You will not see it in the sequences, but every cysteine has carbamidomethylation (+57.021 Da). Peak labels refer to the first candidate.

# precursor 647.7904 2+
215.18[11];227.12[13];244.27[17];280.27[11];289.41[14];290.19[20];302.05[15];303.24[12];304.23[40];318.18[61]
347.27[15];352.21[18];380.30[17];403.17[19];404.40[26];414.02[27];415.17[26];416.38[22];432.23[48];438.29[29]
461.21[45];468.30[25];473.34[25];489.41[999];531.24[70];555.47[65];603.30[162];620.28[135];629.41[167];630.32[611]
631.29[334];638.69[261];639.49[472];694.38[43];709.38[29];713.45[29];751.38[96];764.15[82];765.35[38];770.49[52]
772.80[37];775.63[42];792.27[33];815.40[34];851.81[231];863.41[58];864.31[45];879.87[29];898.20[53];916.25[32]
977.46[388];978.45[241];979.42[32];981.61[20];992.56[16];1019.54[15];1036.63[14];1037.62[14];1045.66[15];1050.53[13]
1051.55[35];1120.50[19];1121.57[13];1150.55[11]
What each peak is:
- y(2), 304.23
- b(3), 318.18
- y(3), 432.23
- y(8)(2+), 489.41
- y(4), 531.24
- prec-18(2+), 638.69
- y(5), 694.38
- y(6), 751.38
- b(7), 764.15
- y(8), 977.46
- y(8) 13C, 978.45
- b(10), 1120.50
- b(10) 13C, 1121.57
Top hit: [Formyl]-SAMPEGYVQER (confidence 50%); S[Formyl]AMPEGYVQER (confidence 35%)
Protein: Green fluorescent protein (GFP, P42212) | Residues: 86-96 | Organism: Aequorea victoria | Precursor neutral mass: 1293.566 Da

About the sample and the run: Taxonomy: Arabidopsis thaliana. The peptides come from proteins digested with trypsin. These spectra were measured on LTQ Orbitrap Velos. Fragments were measured at unit resolution, so match them within 0.5 m/z.